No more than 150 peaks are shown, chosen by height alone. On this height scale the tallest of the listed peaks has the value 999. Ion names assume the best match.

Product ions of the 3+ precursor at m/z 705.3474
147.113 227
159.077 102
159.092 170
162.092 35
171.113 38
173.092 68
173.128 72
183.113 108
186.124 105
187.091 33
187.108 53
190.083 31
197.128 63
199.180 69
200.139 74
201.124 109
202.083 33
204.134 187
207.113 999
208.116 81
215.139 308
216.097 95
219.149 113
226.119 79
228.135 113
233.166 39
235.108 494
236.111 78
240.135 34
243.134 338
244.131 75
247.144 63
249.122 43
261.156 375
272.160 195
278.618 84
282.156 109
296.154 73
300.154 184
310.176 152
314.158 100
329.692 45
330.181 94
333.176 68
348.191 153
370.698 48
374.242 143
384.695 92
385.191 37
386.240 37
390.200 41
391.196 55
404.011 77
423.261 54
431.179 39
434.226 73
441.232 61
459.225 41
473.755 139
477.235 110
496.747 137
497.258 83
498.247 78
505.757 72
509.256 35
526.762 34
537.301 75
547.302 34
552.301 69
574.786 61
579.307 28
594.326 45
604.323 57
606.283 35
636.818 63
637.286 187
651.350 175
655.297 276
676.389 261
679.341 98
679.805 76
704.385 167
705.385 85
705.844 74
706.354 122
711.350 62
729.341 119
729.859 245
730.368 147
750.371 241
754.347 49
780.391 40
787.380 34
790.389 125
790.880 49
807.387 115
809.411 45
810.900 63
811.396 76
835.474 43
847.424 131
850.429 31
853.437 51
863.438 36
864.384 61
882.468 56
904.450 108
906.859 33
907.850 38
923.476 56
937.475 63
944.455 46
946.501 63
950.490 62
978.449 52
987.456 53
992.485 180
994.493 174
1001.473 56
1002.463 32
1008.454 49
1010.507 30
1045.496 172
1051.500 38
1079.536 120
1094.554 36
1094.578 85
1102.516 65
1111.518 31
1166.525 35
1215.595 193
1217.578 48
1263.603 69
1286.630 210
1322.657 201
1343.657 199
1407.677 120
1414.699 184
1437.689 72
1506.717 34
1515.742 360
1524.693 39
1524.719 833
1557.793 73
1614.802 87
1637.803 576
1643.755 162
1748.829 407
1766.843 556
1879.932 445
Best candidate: no reliable match
Observed mass: 2113.020 Da

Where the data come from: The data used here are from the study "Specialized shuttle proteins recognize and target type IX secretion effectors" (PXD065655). Sample from Flavobacterium johnsoniae. Protease used: trypsin. Acquisition instrument: Q Exactive Plus. The software merged each recognised isotope cluster into one peak at charge 1.